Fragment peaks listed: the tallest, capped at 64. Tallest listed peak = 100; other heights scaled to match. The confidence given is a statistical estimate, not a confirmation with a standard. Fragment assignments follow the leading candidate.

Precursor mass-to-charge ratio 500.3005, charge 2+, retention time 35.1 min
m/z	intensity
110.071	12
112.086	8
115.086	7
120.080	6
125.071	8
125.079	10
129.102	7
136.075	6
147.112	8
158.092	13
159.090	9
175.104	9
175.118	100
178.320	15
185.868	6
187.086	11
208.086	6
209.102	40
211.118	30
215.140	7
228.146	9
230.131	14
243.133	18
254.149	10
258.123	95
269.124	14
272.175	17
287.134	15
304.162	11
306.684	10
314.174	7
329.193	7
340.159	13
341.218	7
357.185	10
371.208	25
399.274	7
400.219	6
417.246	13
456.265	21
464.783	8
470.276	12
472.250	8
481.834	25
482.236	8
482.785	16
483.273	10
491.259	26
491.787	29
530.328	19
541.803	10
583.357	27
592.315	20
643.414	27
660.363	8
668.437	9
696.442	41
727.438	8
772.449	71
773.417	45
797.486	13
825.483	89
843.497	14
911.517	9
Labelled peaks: y1 +R (175.118), y2 +E (304.162), y3 +L (417.246), y4 +L (530.328), y5 +L (643.414), y6 +E (772.449), y7²⁺ +R (464.783), b2 +AR (228.146), b3 +E (357.185), b4 +L (470.276), b5 +L (583.357), b6 +L (696.442), b7 +E (825.483), y1-NH3 (158.092), y2-NH3 (287.134), y3-NH3 (400.219), y7-NH3²⁺ (456.265), b2-NH3 (211.118), b3-NH3 (340.159), a3 (329.193), a7 (797.486), p-NH3²⁺ (491.787), internal-EL-CO (215.140), internal-EL (243.133), imm R-NH3 (112.086)
Sequence: ARELLLER
Reliability: medium, 65%
Alternative assignments: AREILLER, very low, 35%
Mass alone cannot separate the I and L versions.

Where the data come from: Species listed for the study: Yarrowia lipolytica and Rhodotorula toruloides. For digestion, trypsin was used. Acquired with HCD fragmentation.